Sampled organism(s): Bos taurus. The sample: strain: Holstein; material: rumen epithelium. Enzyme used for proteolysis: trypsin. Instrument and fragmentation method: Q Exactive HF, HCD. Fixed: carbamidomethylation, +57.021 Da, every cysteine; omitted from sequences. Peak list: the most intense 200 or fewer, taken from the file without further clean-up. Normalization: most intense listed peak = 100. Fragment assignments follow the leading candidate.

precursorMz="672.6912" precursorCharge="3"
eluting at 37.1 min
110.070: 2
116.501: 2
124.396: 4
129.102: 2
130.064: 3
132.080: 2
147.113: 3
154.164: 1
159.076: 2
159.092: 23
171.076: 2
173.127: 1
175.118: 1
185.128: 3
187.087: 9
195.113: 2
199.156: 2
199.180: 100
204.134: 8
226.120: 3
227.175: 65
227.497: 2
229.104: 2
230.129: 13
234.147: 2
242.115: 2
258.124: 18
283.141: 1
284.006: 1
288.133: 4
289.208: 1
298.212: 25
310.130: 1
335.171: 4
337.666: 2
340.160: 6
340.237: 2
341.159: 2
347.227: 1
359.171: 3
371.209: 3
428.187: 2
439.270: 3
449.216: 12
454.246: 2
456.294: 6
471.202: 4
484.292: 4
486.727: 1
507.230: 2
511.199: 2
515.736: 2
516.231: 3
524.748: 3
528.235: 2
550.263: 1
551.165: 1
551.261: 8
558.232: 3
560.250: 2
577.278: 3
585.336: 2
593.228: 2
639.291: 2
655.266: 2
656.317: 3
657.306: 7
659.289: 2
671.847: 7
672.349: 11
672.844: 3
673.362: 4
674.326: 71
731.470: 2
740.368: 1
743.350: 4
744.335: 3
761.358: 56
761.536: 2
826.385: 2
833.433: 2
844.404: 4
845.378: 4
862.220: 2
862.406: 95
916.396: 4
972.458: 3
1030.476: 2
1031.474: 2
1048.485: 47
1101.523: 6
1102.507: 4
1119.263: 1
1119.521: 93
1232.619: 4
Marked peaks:
ion	m/z
y1-H2O	129.102
y1	147.113
immonium W	159.092
int(IA)	185.128
int(LI-CO)	199.180
y2	204.134
int(LI)	227.175
int(AW-CO)	230.129
int(AW)	258.124
int(WT)	288.133
int(LIA)	298.212
y3	335.171
y6(2+)	337.666
int(PQN)	340.160
int(AWT-H2O)	341.159
int(AWT)	359.171
int(IAW)	371.209
y4	449.216
int(PQNM)	471.202
int(LIAW)	484.292
y9-H2O(2+)	515.736
y9-NH3(2+)	516.231
y9(2+)	524.748
y10-H2O(2+)	551.261
y5-NH3	560.250
y5	577.278
y6-NH3	657.306
y6	674.326
y7-H2O	743.350
y7-NH3	744.335
y7	761.358
y8-H2O	844.404
y8-NH3	845.378
y8	862.406
y9-H2O	1030.476
y9-H2O isotope	1031.474
y9	1048.485
y10-H2O	1101.523
y10-NH3	1102.507
y10	1119.521
y11	1232.619
Rank 1: QLTAEKLIAWTSPQNMGK
Estimated confidence: very strong, 99%
Lower-ranked matches: -
Modified residues: none | Explained intensity: 84% | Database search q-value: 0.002 | Neutral mass: 2015.052 Da | Order not shown by the fragments: Q1-L7